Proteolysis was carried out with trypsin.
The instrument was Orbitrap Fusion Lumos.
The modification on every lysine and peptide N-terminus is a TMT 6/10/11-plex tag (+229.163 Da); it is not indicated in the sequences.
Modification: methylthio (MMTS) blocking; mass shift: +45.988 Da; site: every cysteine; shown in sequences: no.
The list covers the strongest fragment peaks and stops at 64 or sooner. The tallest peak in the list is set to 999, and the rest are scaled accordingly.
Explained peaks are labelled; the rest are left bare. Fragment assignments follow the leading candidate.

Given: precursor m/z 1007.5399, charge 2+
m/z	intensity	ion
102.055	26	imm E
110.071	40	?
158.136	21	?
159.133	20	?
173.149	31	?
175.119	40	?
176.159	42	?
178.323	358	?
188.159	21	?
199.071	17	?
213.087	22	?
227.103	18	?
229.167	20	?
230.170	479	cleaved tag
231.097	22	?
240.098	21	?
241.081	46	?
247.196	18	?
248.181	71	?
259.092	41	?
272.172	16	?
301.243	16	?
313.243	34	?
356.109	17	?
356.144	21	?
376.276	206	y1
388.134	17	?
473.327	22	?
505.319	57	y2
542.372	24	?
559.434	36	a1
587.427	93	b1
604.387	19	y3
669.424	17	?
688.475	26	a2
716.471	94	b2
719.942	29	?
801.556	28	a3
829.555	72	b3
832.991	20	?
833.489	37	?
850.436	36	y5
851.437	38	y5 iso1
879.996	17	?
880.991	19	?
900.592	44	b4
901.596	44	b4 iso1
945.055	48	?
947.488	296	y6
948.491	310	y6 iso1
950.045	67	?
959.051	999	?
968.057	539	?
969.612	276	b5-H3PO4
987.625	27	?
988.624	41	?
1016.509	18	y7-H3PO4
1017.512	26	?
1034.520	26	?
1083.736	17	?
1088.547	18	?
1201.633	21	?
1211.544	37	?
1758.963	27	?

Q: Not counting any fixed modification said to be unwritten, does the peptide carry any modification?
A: Yes. Modification entry: phosphorylation on S5.

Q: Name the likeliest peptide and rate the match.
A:
- KEIAS[Phospho]PPCVEK, probability 0.99

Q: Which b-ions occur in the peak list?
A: b1, b2, b3 and b4.

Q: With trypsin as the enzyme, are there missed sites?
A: After K1; 1 in total.

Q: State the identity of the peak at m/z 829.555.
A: The peak at m/z 829.555 is assigned to b3, which represents the first 3 residues (KEI), charge 1+.